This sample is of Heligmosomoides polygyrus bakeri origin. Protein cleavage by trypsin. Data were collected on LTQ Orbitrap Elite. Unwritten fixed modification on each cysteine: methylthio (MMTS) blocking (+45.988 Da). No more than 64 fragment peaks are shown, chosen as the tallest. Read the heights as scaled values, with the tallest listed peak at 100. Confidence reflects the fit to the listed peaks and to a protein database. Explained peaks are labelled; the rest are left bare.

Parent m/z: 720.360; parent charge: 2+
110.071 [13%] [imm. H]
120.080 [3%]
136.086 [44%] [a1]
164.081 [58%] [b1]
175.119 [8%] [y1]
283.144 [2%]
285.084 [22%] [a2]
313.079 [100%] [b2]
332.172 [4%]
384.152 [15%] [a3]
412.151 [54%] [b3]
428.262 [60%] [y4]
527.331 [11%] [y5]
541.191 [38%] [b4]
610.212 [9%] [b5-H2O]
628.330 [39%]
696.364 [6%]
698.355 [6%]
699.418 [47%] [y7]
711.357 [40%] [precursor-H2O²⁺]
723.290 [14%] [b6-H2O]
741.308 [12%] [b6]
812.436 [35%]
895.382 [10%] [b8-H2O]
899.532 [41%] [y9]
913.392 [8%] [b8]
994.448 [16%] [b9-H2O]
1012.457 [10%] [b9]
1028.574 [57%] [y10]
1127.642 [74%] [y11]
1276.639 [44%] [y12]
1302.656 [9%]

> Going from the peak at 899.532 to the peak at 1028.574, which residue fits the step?
Taking the difference yields 129.042, in agreement with glutamate (E), residue mass 129.043.

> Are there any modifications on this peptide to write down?
The answer is yes: an acetaldehyde adduct on the N-terminus.

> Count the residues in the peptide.
It has 13 residues.

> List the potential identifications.
1) (+26.02)-HCVESLATVPVGR 0.90

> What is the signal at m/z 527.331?
It is y5 at m/z 527.331: the last 5 residues (VPVGR), charge 1+.

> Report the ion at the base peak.
The identity of the m/z 313.079 peak is b2: the first 2 residues (HC), charge 1+.